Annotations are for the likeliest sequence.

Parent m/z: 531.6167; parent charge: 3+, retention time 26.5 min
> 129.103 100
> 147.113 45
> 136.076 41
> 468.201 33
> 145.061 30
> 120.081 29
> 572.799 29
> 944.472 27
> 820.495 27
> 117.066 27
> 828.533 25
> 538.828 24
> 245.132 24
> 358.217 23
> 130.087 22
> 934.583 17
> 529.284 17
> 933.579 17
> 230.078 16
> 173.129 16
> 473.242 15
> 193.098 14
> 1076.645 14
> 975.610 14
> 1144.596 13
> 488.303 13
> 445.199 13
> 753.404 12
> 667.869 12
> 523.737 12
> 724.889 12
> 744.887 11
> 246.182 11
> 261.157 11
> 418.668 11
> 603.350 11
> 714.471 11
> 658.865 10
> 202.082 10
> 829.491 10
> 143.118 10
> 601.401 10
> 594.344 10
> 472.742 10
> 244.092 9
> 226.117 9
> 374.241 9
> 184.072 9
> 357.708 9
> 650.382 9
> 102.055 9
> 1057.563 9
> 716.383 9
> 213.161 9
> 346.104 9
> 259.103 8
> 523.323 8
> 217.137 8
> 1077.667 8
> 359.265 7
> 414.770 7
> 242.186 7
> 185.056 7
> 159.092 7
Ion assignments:
- 147.113: y1
- 246.182: y2
- 359.265: y3
- 601.401: y5
- 828.533: y7
- 414.770: y7++
- 488.303: y8++
- 1076.645: y9
- 538.828: y9++
- 603.350: y10++
- 667.869: y11++
- 724.889: y12++
- 753.404: y13++
- 145.061: b2
- 259.103: b3
- 129.103: y1-H2O
- 130.087: y1-NH3
- 594.344: y10-H2O++
- 658.865: y11-H2O++
- 716.383: y12-NH3++
- 744.887: y13-NH3++
- 117.066: a2
- 102.055: Imm-E
- 120.081: Imm-F
Best candidate: SGNEETFNINKLVK
Confidence in the match: 99%
Mods: none
Formula: C69H113N19O24
Calculated mass: 1591.8206 Da
Error: +4.8 ppm
Share of listed intensity explained: 45%
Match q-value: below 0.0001
Source protein: Anaerobic Ribonucleoside-triphosphate reductase (nrdD, Q6M0P2)
Species: Methanococcus maripaludis
Observed mass: 1591.828 Da
Order taken from the database: N8-I9, N10-K11
Probably co-isolated: NDGYSLDDIKYYK/3 at m/z 531.92, with b2 230.078, y3 473.242, y7 944.472, y8 1057.563, y9 1144.596

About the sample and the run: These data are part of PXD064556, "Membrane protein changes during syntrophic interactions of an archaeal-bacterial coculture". Organisms in this study: Nitratidesulfovibrio vulgaris str. Hildenborough and Methanococcus maripaludis S2. Recorded for this sample: treatment: monoculture; material: whole cells; medium: CCMA medium, anaerobic, 37 °C; time: stationary phase. Protease for the digest: trypsin. The spectra come from Orbitrap Exploris 480, and fragmentation was by HCD.